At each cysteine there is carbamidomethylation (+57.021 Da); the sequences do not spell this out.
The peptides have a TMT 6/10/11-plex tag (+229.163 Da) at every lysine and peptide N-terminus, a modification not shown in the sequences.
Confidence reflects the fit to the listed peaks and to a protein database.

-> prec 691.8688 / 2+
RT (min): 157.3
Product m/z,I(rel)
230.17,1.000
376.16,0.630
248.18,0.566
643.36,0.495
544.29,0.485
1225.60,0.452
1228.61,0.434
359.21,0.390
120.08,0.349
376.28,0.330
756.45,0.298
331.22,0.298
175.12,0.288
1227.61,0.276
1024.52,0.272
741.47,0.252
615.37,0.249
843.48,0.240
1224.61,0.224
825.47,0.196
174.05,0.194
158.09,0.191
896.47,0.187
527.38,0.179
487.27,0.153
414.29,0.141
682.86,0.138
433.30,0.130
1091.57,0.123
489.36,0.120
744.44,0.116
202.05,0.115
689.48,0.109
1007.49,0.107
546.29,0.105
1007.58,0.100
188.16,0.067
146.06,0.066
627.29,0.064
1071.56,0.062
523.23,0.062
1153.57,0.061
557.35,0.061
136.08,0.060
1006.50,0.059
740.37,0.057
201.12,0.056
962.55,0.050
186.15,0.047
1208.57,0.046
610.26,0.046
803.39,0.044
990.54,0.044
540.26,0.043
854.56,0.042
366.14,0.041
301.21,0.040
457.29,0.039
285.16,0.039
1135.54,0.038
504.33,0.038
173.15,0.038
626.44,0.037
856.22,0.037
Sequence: EQGVLSFW(diox)R [strong]
Elemental formula: C60[13C]4H96N15[15N]O18
Precursor mass error: +2.7 ppm
Intensity explained: 58%
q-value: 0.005
Assigned peaks: 175.12 -> y(1), 540.26 -> y(3), 627.29 -> y(4), 740.37 -> y(5), 896.47 -> y(7), 1024.52 -> y(8), 359.21 -> b(1), 487.27 -> b(2), 544.29 -> b(3), 643.36 -> b(4), 756.45 -> b(5), 843.48 -> b(6), 990.54 -> b(7), 158.09 -> y(1)-17, 376.16 -> y(2)-17, 523.23 -> y(3)-17, 610.26 -> y(4)-17, 1006.50 -> y(8)-18, 1007.49 -> y(8)-17, 825.47 -> b(6)-18, 331.22 -> a(1), 615.37 -> a(4), 962.55 -> a(7), 682.86 -> p-18^2+, 201.12 -> int(LS), 285.16 -> int(QGV), 366.14 -> int(FW(diox)), 120.08 -> F immonium, 230.17 -> intact tag

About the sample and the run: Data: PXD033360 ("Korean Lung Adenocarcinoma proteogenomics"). Derived from Homo sapiens. Sample details: material: lung tissue; clinical group: never-smoker lung adenocarcinoma without EGFR or ALK alteration; extract: tryptic peptides, high-pH reversed-phase fraction, global proteome; fraction: 9. Digestion of the proteins employed trypsin. Measured on Q Exactive (HCD).